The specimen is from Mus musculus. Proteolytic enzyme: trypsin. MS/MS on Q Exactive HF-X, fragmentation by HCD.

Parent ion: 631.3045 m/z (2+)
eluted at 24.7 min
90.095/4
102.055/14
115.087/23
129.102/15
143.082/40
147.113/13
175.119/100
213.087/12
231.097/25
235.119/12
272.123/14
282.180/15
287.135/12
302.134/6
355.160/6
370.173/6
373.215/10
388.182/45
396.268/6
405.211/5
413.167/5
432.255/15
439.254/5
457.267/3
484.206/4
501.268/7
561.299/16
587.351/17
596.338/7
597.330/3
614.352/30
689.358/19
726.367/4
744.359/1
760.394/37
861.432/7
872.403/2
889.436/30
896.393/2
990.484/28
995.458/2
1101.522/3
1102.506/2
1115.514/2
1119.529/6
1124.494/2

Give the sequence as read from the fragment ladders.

Precursor m/z 631.3045 at 2+ works out to 1260.594 Da neutral mass.

Series: y; read from: C-terminus; start: water plus a proton (19.018):
y1 175.119: +156.101 = R
y ion 432.255: +257.136 = a gap that fits A + W, or E + K, or R + T (order open)
y ion 561.299: +129.044 = E
y ion 689.358: +128.059 = Q
y ion 760.394: +71.036 = A
y ion 889.436: +129.042 = E
y ion 990.484: +101.048 = T
y ion 1119.529: +129.045 = E
End of the y ladder to MH+: 142.07 = a mass that would fit A + A

Beginning at a proton (1.007), read the b ions from the N-terminus:
b2 143.082: +142.075 = a mass that would fit A + A
b3 272.123: +129.041 = E

Sequence with mass gaps: [142.075 Da]ETEAQE[257.136 Da]R.

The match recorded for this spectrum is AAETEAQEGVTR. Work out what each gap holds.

142.075 = AA (calculated 142.074)
257.136 = GVT (calculated 257.138)
Its calculated mass is 1260.595 Da, and the precursor gives 1260.594.

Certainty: 99%
Fragment matches:
y1 175.119
b2 143.082
y7 760.394
y8 889.436
y9 990.484
int ET 231.097
a2 115.087
y6 689.358
y5 561.299
y4 432.255
imm E 102.055
b3 272.123
int ET-H2O 213.087
int AET 302.134
b4-H2O 355.160
y10 1119.529
b5-H2O 484.206
y10-H2O 1101.522
y10-NH3 1102.506
y8-NH3 872.403